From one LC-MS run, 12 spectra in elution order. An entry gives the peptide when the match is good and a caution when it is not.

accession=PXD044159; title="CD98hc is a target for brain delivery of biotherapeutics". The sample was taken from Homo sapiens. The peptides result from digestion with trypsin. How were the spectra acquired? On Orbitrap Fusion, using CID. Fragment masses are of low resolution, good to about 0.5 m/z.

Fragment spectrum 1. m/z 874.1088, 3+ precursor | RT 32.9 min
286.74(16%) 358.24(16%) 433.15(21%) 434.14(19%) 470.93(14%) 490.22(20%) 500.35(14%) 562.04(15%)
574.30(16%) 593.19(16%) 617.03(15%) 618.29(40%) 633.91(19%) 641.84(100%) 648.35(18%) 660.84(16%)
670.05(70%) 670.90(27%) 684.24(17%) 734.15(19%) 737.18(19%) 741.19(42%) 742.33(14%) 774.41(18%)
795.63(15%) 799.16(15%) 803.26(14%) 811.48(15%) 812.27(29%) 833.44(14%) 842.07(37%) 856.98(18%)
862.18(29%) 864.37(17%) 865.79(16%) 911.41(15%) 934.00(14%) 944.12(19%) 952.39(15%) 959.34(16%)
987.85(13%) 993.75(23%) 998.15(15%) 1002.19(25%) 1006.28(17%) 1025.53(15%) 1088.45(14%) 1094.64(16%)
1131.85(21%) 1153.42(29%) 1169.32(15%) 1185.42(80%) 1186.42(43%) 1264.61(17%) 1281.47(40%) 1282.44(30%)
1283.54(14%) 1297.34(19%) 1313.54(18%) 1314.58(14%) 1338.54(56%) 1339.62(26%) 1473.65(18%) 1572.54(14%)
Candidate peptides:
1. (tmt)-GAP(ox)GPDGNNGAQGPP(ox)GP(ox)QGVQGGK(tmt) [tentative, 45%]
2. (tmt)-GAP(ox)GPDGNNGAQGP(ox)P(ox)GPQGVQGGK(tmt) [doubtful, 25%]
Ions assigned (best match): b2+ or y1-H2O+ = 358.24, y2+ = 433.15, y3+ = 490.22, y10++ = 593.19, y4+ = 618.29, b13-H2O++ = 660.84, b13++ or y12++ = 670.05, y13++ = 734.15, y6+ = 774.41, b16++ = 803.26, b8+ = 911.41, b19++ = 952.39, b20++ = 1002.19, b22++ = 1094.64, y22++ = 1131.85, b11+ = 1153.42, y10+ = 1185.42, y10+ 13C = 1186.42, y11-H2O+ = 1264.61, b12+ = 1281.47, b12+ 13C = 1282.44, b13+ = 1338.54

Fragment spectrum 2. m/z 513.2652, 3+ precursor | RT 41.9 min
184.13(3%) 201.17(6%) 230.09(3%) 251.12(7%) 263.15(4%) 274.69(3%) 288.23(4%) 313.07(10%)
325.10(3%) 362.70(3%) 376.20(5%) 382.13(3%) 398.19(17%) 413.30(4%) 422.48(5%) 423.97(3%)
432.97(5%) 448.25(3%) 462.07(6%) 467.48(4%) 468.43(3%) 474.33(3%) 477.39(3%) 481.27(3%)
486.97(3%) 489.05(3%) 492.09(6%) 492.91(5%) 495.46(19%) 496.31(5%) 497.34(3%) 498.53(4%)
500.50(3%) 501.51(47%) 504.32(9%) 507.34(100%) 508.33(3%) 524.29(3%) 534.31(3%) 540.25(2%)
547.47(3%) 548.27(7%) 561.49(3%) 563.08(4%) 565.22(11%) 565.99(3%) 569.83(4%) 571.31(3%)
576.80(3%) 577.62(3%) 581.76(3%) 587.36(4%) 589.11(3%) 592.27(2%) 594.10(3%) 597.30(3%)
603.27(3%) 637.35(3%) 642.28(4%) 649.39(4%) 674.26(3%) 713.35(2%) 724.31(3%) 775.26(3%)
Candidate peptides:
1. QGFGNVATNTDGK(tmt) [confident, 99%]
Backbone bonds with an ion: 6 of 12 | Taxon: Homo sapiens
Ions assigned: y1+ = 376.20, b10++ = 495.46, b5+ = 504.32, parent-H2O+++ = 507.34, y3+ = 548.27, y4+ = 649.39, b7+ = 674.26, b8+ = 775.26

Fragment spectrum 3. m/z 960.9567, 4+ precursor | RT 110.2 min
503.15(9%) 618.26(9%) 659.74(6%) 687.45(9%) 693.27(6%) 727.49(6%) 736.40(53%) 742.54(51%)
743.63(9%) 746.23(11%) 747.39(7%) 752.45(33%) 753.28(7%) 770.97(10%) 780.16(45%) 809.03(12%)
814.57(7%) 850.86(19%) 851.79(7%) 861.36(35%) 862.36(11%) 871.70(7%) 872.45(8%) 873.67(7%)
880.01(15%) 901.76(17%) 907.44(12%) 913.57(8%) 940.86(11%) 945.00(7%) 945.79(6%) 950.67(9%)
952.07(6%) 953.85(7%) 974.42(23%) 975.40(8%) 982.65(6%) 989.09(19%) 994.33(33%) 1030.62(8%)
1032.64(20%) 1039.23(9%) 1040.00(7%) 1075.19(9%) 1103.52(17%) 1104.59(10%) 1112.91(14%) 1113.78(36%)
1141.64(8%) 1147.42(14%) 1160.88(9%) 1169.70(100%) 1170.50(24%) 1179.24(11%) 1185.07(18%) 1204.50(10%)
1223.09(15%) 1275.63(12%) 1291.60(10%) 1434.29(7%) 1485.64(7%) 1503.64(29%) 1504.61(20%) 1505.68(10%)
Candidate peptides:
1. (tmt)-DIASTPHELYRN(deam)DYATM(ox)LPDSTEIDQDTINR [leaning, 70%]
2. (tmt)-DIASTPHELYR(cit)NDYATM(ox)LPDSTEIDQDTINR [doubtful, 5%]
Ions assigned (best match): y4+ = 503.15, y5+ = 618.26, b15+++ = 659.74, b17+++ = 742.54, y6+ = 746.23, y6+ 13C = 747.39, y13++ = 752.45, b18+++ = 780.16, y14++ = 809.03, b20+++ = 850.86, y7+ = 861.36, y7+ 13C = 862.36, b21+++ = 880.01, b22+++ = 913.57, y8+ = 974.42, y8+ 13C = 975.40, b15++ = 989.09, b24+++ = 994.33, b16-H2O++ = 1030.62, b25+++ = 1032.64, y9+ = 1103.52, y9+ 13C = 1104.59, b17++ = 1112.91, b28+++ = 1147.42, b18++ = 1169.70, b29+++ = 1185.07, y10+ = 1204.50, b30+++ = 1223.09, b20++ = 1275.63, y11+ = 1291.60, b23++ = 1434.29, y13-H2O+ = 1485.64, y13+ = 1503.64, y13+ 13C = 1504.61

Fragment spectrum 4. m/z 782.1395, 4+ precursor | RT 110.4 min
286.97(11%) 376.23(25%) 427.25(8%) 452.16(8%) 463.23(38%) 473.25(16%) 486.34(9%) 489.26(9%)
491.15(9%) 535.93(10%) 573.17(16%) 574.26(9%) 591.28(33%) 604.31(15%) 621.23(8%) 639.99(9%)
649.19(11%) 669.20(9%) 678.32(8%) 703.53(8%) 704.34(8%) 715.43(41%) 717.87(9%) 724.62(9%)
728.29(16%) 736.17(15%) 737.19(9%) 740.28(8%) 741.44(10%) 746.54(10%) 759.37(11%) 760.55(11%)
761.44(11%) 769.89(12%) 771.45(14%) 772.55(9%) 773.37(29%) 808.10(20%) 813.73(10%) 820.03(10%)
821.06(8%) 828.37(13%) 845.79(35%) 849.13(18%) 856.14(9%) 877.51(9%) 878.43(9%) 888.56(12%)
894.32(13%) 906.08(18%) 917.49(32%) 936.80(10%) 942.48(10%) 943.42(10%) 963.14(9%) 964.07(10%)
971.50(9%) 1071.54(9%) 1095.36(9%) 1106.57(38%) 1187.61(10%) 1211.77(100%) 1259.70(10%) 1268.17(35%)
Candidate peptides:
1. VVEVNQYANEC(cam)AEENHPDLPLIQSK(tmt) [fairly confident, 90%]
Backbone bonds with an ion: 7 of 24 | Taxon: Homo sapiens
Ions assigned: y1+ = 376.23, b4+ = 427.25, y2+ = 463.23, y3+ = 591.28, b6+ = 669.20, y4+ = 704.34, b19++ = 1106.57, b21++ = 1211.77, b22++ = 1268.17

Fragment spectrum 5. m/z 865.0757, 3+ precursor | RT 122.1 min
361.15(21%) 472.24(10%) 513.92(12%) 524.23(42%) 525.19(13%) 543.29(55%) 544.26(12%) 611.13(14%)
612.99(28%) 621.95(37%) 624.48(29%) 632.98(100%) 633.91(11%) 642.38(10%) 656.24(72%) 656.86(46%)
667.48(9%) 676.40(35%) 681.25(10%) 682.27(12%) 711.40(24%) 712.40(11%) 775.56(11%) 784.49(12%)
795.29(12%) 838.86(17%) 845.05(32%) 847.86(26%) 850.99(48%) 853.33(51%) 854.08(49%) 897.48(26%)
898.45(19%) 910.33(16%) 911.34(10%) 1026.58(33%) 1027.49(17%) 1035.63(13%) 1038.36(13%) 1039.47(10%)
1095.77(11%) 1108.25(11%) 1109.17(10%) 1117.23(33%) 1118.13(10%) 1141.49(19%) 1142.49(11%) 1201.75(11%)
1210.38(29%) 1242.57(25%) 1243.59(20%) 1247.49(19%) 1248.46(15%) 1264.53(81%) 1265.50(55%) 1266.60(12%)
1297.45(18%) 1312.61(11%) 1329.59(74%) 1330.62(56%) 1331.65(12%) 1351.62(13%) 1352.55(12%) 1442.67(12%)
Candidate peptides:
1. (tmt)-ELAPAWEDTSPEQDNR(cit)YWR [confident, 99%]
Backbone bonds with an ion: 14 of 18 | Taxon: Homo sapiens
Ions assigned: y2+ = 361.15, b2+ = 472.24, y3+ = 524.23, y3+ 13C = 525.19, b3+ = 543.29, b3+ 13C = 544.26, b9-H2O++ = 612.99, b9++ = 621.95, y9++ = 632.98, b10-H2O++ = 656.24, y10++ = 676.40, y4+ = 681.25, b5+ = 711.40, b5+ 13C = 712.40, y12++ = 784.49, y5+ = 795.29, b6+ = 897.48, b6+ 13C = 898.45, y6+ = 910.33, y6+ 13C = 911.34, b16++ = 1035.63, y7+ = 1038.36, y7+ 13C = 1039.47, b17++ = 1117.23, b8+ = 1141.49, b8+ 13C = 1142.49, b9+ = 1242.57, b9+ 13C = 1243.59, y9-NH3+ = 1247.49, y9-NH3+ 13C = 1248.46, y9+ = 1264.53, y9+ 13C = 1265.50, b10+ = 1329.59, b10+ 13C = 1330.62, y10+ = 1351.62, y10+ 13C = 1352.55

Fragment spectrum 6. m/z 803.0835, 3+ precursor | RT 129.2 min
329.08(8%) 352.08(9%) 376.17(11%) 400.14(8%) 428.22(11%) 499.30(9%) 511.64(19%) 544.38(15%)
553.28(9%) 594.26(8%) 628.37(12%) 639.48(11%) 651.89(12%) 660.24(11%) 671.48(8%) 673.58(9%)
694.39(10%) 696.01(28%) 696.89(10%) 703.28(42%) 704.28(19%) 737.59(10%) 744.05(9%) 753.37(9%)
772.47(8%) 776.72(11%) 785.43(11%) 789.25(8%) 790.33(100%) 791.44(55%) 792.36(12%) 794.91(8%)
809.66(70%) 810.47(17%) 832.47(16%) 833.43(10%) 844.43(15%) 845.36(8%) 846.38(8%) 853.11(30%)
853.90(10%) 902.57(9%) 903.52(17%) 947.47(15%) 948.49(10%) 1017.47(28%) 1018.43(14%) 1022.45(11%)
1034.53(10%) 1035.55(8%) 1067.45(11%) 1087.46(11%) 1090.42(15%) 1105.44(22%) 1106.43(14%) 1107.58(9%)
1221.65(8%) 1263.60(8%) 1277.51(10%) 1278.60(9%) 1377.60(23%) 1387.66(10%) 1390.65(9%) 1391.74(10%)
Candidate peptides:
1. (tmt)-VVAEGFDSAN(deam)GINISPDDK(tmt) [fairly confident, 95%]
Backbone bonds with an ion: 15 of 18 | Taxon: Homo sapiens
Ions assigned: b1+ = 329.08, y1+ = 376.17, b2+ = 428.22, b3+ = 499.30, b9-H2O++ = 544.38, b9++ = 553.28, y9++ = 594.26, b4+ = 628.37, b11++ = 639.48, y10++ = 651.89, b12++ = 696.01, y4+ = 703.28, y4+ 13C = 704.28, b13-H2O++ = 744.05, b13++ = 753.37, y5+ = 790.33, y5+ 13C = 791.44, b14++ = 809.66, b6+ = 832.47, b6+ 13C = 833.43, b15++ or y14-H2O++ = 853.11, y6+ = 903.52, b7+ = 947.47, b7+ 13C = 948.49, y7+ = 1017.47, y7+ 13C = 1018.43, b8+ = 1034.53, b8+ 13C = 1035.55, b9+ = 1105.44, b9+ 13C = 1106.43, b11+ = 1277.51, b11+ 13C = 1278.60, b12+ = 1390.65, b12+ 13C = 1391.74

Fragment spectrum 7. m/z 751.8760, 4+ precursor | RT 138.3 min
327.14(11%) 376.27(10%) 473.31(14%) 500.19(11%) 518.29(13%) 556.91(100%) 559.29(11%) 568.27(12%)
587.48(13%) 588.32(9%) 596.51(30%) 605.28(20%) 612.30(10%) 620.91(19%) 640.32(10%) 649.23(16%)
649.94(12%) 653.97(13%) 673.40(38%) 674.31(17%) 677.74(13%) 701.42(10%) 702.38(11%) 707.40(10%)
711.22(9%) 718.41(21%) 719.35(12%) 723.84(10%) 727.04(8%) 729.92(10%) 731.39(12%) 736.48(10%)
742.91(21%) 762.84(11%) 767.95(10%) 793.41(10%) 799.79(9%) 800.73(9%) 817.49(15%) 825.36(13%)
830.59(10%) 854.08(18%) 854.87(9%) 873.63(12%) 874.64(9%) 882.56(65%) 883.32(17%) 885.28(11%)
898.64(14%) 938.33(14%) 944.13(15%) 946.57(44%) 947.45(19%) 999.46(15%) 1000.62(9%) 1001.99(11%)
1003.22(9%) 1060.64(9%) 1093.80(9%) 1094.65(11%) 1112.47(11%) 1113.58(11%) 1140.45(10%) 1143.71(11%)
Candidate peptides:
1. (tmt)-TDLNPDNLQGGDDLDPN(deam)YVLSSRVR as its M+1 isotope [leaning, 75%]
Ions assigned: b8++ = 556.91, b3+ = 559.29, y10++ = 596.51, b4+ = 673.40, b4+ 13C = 674.31, y13++ = 767.95, y14++ = 825.36, y15++ = 854.08, y16++ = 882.56, y17++ = 946.57, b7+ = 999.46, b7+ 13C = 1000.62, y9+ or b18++ = 1094.65, b8+ = 1112.47

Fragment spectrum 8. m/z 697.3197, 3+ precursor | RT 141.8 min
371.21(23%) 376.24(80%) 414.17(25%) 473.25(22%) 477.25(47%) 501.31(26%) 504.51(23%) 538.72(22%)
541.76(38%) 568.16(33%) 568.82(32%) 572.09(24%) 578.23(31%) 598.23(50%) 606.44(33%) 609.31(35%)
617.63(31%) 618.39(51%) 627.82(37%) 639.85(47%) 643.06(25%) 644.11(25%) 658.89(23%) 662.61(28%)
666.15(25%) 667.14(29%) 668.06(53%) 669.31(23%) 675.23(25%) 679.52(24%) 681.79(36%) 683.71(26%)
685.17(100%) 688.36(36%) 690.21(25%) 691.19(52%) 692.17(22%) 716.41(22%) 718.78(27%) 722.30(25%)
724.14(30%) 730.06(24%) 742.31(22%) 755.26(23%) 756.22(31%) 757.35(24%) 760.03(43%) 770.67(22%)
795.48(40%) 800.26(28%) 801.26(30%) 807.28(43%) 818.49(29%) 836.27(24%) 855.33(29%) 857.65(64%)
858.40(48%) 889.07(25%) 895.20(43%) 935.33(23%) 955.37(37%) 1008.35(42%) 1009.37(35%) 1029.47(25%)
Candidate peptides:
1. FM(ox)QDPMEIFVDDETK(tmt) [tentative, 40%]
2. FMQDPM(ox)EIFVDDETK(tmt) [doubtful, 30%]
3. FMQDP(ox)MEIFVDDETK(tmt) [doubtful, 20%]
Taxon: Homo sapiens
Ions assigned (best match): y1+ = 376.24, y2+ = 477.25, y7++ = 541.76, b9++ = 578.23, y8++ = 598.23, y3+ = 606.44, b10++ = 627.82, b11++ = 685.17, b13++ = 807.28, y5+ = 836.27, b14++ = 857.65, b7+ = 895.20, y6+ = 935.33, b8+ = 1008.35

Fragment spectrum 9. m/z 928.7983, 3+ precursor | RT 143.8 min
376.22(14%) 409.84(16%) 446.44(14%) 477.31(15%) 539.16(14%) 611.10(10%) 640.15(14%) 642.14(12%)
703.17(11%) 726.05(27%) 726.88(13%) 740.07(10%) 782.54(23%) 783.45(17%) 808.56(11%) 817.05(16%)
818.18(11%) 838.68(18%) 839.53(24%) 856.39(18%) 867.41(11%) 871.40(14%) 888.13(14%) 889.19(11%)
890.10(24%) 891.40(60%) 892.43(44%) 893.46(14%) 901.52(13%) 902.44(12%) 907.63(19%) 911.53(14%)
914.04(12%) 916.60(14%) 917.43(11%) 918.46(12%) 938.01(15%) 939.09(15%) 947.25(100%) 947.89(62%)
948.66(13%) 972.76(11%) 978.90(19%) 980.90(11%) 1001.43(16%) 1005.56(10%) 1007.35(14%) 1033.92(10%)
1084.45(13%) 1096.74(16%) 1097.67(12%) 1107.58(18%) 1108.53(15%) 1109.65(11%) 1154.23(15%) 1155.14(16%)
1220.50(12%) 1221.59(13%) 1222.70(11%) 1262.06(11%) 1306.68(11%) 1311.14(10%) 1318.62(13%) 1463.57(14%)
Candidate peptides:
1. (tmt)-RGLFDEEMNEILTDPSDDTK(tmt) as its M+1 isotope [fairly confident, 85%]
Backbone bonds with an ion: 8 of 19 | Taxon: Homo sapiens
Ions assigned: y1+ = 376.22, b5++ = 409.84, y6++ = 446.44, y2+ = 477.31, y9++ = 611.10, b10++ = 726.05, b11++ = 782.54, y6+ = 891.40, y6+ 13C = 892.43, b14++ = 947.25, b17++ = 1096.74, y8+ = 1107.58, y8+ 13C = 1108.53, b18++ = 1154.23, y9+ = 1220.50

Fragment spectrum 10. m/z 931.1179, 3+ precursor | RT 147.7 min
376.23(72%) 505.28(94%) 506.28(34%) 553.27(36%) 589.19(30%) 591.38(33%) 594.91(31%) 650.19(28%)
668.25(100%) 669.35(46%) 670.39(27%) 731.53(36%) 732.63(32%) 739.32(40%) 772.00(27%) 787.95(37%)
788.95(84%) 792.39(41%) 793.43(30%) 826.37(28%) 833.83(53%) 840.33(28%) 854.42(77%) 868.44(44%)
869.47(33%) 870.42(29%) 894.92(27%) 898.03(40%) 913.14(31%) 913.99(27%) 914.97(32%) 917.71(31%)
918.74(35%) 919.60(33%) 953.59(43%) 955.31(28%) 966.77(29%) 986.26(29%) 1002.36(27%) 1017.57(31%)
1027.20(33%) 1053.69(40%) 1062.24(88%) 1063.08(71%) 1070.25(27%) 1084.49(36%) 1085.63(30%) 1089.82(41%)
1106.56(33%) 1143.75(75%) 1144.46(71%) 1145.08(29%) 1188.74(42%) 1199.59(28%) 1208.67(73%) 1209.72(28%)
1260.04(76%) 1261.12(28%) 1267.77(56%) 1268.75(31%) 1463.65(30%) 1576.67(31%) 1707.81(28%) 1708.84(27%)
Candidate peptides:
1. (tmt)-M(ox)TLSN(deam)PSELDELMSEEAYEK(tmt) [fairly confident, 85%]
Backbone bonds with an ion: 11 of 19 | Taxon: Homo sapiens
Ions assigned: y1+ = 376.23, y2+ = 505.28, y2+ 13C = 506.28, b3+ = 591.38, y3+ = 668.25, y3+ 13C = 669.35, y4+ = 739.32, b12++ = 788.95, b13++ = 854.42, y5+ = 868.44, b14++ = 898.03, b15-H2O++ = 953.59, b16++ = 1027.20, y7+ = 1084.49, y7+ 13C = 1085.63, b8+ = 1106.56, b18++ = 1144.46, b19++ = 1208.67, b11+ = 1463.65, b12+ = 1576.67, b13+ = 1707.81, b13+ 13C = 1708.84

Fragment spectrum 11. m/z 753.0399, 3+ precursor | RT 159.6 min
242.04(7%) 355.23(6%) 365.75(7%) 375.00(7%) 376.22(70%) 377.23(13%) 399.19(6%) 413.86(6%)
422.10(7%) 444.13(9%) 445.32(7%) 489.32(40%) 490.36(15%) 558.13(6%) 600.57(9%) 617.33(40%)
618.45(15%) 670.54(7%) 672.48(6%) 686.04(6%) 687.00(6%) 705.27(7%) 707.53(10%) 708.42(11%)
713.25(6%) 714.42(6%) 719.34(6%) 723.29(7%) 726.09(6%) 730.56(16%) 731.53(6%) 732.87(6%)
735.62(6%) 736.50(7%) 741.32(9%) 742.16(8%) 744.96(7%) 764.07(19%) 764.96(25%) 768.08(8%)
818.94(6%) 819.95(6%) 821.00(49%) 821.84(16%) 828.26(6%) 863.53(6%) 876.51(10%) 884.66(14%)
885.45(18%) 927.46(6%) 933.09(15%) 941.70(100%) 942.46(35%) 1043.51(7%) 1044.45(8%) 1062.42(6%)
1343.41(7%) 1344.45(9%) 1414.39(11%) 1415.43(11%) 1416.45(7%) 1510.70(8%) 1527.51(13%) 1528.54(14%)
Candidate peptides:
1. EFDDDTYDNDIALLQLK(tmt) [confident, 99%]
Backbone bonds with an ion: 9 of 16 | Taxon: Homo sapiens
Ions assigned: y4++ = 365.75, y1+ = 376.22, y1+ 13C = 377.23, y2+ = 489.32, y2+ 13C = 490.36, b9++ = 558.13, y3+ = 617.33, y3+ 13C = 618.45, b6-H2O+ = 705.27, b12++ = 707.53, b6+ = 723.29, y4+ = 730.56, y4+ 13C = 731.53, b13++ = 764.07, y11++ = 768.08, y12++ = 818.94, b14++ = 821.00, b15++ = 884.66, b16++ = 941.70, b11+ = 1343.41, b12+ = 1414.39, b12+ 13C = 1415.43, b13+ = 1527.51, b13+ 13C = 1528.54

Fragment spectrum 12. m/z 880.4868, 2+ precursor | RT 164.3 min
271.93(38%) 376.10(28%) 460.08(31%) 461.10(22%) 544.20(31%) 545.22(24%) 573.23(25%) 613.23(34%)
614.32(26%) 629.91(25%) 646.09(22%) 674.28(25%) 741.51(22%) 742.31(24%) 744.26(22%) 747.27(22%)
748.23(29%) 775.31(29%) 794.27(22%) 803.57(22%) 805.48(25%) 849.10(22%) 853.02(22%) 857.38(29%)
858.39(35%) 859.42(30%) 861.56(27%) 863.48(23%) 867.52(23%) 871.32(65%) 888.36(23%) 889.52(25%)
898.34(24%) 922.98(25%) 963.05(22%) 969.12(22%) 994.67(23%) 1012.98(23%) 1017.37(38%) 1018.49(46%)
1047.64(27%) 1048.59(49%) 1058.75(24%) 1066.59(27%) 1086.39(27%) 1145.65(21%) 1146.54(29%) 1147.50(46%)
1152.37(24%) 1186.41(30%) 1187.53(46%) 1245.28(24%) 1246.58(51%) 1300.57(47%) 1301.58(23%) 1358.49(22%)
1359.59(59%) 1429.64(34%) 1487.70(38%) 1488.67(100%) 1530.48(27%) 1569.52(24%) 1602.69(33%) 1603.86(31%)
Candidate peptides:
1. (tmt)-TELTTLEEVLEPR as its M+1 isotope [confident, 99%]
Backbone bonds with an ion: 8 of 12 | Taxon: Homo sapiens
Ions assigned: y2+ = 271.93, b2+ = 460.08, b3+ = 573.23, y5+ = 613.23, b4+ = 674.28, y6+ = 742.31, a5+ = 747.27, b5+ = 775.31, y7+ = 871.32, b6+ = 888.36, b7+ = 1017.37, b8+ = 1146.54, y10+ = 1186.41, b11+ = 1487.70